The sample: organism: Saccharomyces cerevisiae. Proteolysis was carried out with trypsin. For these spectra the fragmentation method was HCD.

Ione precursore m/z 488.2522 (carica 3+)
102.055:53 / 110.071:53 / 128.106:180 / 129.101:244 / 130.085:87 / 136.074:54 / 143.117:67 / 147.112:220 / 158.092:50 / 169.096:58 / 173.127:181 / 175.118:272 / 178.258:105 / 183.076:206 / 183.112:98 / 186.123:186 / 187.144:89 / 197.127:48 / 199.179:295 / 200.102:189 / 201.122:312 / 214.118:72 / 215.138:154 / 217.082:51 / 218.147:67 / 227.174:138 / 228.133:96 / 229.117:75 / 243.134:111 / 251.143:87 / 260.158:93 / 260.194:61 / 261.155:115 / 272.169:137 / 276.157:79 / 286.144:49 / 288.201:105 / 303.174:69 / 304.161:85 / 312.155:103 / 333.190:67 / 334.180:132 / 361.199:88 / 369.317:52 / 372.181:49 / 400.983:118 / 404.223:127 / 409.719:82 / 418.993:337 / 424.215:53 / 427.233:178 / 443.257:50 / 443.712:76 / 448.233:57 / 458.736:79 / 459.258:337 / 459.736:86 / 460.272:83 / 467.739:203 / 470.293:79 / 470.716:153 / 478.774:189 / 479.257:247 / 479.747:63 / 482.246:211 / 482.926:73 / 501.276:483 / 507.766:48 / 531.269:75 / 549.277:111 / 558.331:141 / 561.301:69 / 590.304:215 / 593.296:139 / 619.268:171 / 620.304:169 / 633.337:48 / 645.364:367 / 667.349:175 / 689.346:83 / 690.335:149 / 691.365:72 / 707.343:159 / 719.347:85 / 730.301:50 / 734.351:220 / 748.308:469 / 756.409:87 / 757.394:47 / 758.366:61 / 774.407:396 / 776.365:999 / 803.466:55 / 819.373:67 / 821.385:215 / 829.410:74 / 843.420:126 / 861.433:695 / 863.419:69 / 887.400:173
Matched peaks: y1 +R 175.12, y3 +AG 303.17, y4 +T 404.22, y5 +P 501.28, y5++ 251.14, y8 +AT[Dehydrated]T 756.41, y9 +S 843.42, b3 +RGF 361.20, b4 +S 448.23, b5 +T 549.28, b6 +A 620.30, b7 +S 707.34, b9 +AT[Dehydrated] 861.43, y1-NH3 158.09, y7-H2O 667.35, y7-H2O++ 334.18, b5-H2O 531.27, b7-H2O 689.35, prec-H2O+++ 482.25
Possible peptides: {"RGFSTASAT[Dehydrated]TPTAGR": "55%", "RGFSTASATT[Dehydrated]PTAGR": "30%"}
Same sequence; the site is what is uncertain.
Observed mass: 1461.735 Da